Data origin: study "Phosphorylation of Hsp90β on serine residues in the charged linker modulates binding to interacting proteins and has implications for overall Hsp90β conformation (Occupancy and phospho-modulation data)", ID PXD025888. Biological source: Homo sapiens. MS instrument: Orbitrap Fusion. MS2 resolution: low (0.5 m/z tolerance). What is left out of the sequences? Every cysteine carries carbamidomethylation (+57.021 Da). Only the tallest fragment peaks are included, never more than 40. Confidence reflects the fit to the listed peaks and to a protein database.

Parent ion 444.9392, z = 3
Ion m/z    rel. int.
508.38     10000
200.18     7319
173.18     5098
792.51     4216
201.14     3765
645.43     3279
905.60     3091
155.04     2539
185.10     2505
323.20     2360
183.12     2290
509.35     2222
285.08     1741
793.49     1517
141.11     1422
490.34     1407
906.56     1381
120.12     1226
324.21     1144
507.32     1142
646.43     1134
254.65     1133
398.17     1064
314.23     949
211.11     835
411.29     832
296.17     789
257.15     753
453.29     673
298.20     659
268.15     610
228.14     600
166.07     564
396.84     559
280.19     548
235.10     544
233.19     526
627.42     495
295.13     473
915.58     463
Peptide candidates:
  NITVIFHPLLR[+10.0083], probability 99%
PTMs: a heavy SILAC label on R11; Theoretical neutral mass: 1331.7953 Da; Share of listed intensity explained: 63%; Protein match: Exocyst complex component 4 (EXOC4, Q96A65); Location: 495-505; Organism: Homo sapiens; Observed mass: 1331.796 Da; Order not fixed by the main ion series: N1-I2, T3-V4
Labelled peaks: y1 185.10, y2 298.20, y3 411.29, y4 508.38, y4^2 254.65, y5 645.43, y5^2 323.20, y6 792.51, y6^2 396.84, y7 905.60, b2 228.14, y2-H2O 280.19, y4-H2O 490.34, b2-NH3 211.11, a2 200.18, imm(F) 120.12, y4 isotope 509.35, y5 isotope 646.43, y6 isotope 793.49, y7 isotope 906.56